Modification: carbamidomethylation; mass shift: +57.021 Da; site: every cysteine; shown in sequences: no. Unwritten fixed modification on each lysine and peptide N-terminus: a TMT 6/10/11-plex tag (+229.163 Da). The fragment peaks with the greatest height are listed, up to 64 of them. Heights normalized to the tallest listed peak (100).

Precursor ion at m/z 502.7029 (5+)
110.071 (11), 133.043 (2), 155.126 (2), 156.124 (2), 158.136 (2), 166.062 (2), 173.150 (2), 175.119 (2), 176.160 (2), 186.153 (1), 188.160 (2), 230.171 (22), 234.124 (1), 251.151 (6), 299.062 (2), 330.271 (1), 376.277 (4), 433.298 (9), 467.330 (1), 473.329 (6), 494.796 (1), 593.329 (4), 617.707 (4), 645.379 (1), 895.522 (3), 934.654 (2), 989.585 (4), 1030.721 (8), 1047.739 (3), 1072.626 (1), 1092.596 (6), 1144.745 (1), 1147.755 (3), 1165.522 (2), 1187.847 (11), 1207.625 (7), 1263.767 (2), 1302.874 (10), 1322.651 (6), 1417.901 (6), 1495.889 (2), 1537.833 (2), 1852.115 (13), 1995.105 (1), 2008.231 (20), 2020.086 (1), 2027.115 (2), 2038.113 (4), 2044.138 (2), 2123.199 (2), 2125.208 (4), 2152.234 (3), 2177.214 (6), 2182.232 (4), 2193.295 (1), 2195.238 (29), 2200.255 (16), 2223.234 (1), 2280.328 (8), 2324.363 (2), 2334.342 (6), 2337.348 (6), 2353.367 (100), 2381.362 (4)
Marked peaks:
mz,ion
230.17,cleaved tag
1187.85,y4
1302.87,y5
1207.63,b7
1322.65,b8
1417.90,y6
473.33,y2
1092.60,b6
376.28,y1
2193.30,y11
Assignment: SSEKSDDDKKPK [90%]
Mods: only the fixed ones
Theoretical neutral mass: 2508.4773 Da
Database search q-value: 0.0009
Source protein: Ras-responsive element-binding protein 1 (RREB1, Q92766)
Protein positions: 1485-1496
Species: Homo sapiens
Residues the ladder does not order: S2-D6

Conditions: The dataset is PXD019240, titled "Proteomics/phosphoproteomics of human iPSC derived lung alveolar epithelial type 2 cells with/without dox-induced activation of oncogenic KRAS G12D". Biological source: Homo sapiens. Conditions of this sample: strain: iPSC line with NKX2-1 GFP and SFTPC tdTomato reporters; material: iPSC-derived alveolar epithelial type 2 cells; genotype: doxycycline-inducible KRAS G12D in AAVS1; extract: whole proteome; tmt mix: doxycycline vs vehicle. Protease used: trypsin. The mass spectrometer used for acquisition was Q Exactive HF-X. Fragment m/z values are singly charged equivalents where a charge could be assigned, and as recorded otherwise.